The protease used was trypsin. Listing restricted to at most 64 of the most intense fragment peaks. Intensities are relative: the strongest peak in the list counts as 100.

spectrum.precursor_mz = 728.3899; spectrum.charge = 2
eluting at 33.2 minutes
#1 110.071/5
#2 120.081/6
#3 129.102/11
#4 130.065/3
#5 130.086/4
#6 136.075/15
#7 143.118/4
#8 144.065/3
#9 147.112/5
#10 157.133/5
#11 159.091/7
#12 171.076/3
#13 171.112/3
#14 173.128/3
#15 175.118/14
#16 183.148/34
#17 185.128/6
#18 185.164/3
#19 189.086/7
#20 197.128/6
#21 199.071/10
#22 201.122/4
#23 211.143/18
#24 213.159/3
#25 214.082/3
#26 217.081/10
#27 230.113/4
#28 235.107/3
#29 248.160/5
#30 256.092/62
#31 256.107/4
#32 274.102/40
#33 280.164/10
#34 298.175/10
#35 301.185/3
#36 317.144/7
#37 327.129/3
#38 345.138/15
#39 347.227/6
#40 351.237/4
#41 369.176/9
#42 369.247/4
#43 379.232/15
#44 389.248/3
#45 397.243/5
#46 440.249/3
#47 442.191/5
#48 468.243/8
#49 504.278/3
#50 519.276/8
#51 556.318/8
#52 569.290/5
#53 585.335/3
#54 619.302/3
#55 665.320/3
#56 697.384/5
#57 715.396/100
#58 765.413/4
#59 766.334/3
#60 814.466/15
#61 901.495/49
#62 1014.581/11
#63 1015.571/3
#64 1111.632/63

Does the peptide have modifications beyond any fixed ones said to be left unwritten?
Modifications to report: none.

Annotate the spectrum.
147.112 [y1]; 248.160 [y2]; 347.227 [y3]; 519.276 [y5]; 715.396 [y7]; 814.466 [y8]; 901.495 [y9]; 1014.581 [y10]; 1111.632 [y11]; 556.318 [y11++]; 217.081 [b2]; 274.102 [b3]; 345.138 [b4]; 442.191 [b5]; 129.102 [y1-H2O]; 130.086 [y1-NH3]; 697.384 [y7-H2O]; 199.071 [b2-H2O]; 256.092 [b3-H2O]; 327.129 [b4-H2O]; 189.086 [a2]; 317.144 [a4]; 173.128 [internal IS-CO]; 183.148 [internal PI-CO]; 197.128 [internal VP]; 201.122 [internal IS]; 211.143 [internal PI]; 230.113 [internal TGA]; 280.164 [internal PIS-H2O]; 298.175 [internal PIS]; 369.176 [internal PVGD]; 397.243 [internal PISV]; 468.243 [internal PVGDV]; 569.290 [internal PVGDVT]

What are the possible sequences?
DTGAPISVPVGDVTK (confidence 99%)

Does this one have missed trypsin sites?
None present.

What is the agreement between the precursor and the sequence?
The m/z should be 728.3881 in theory, so the error is +2.5 ppm.